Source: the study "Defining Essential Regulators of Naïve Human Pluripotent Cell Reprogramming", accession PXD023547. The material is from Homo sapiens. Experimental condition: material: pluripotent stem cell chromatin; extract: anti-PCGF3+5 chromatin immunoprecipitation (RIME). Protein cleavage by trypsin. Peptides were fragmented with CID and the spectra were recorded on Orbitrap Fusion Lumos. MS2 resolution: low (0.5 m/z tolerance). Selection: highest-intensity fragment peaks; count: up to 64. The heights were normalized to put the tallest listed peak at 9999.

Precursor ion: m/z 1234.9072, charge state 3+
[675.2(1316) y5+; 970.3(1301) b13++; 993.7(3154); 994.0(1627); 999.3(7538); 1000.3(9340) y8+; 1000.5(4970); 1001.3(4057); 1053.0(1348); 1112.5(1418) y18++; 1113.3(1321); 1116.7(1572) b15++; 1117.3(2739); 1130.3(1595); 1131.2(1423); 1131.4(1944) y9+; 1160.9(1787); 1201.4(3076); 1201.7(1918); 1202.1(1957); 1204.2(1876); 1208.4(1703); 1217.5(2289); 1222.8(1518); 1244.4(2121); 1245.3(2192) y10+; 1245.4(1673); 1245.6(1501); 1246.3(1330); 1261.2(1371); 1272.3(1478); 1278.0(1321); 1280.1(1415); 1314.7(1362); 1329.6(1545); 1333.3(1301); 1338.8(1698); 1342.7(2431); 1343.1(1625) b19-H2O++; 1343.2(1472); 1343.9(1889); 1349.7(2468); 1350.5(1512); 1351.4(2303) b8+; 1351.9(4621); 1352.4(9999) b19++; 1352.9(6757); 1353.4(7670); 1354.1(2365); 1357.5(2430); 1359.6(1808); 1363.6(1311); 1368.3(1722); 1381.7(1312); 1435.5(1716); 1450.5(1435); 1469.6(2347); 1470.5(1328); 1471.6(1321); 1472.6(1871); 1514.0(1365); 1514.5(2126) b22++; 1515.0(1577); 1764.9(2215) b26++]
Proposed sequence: [TMTpro]-ADNNFNK[Glutaryl]EQQNAFYEILNMPN[Deamidated]LNEEQR (15%) or [TMTpro]-ADNNFNK[Glutaryl]EQQNAFYEILN[Deamidated]MPNLNEEQR (5%) or [TMTpro]-ADNNFNK[Glutaryl]EQQN[Deamidated]AFYEILNMPNLNEEQR (5%) or [TMTpro]-ADNNFNK[Glutaryl]EQQNAFYEILNMPNLN[Deamidated]EEQR (5%)
Neutral mass: 3701.700 Da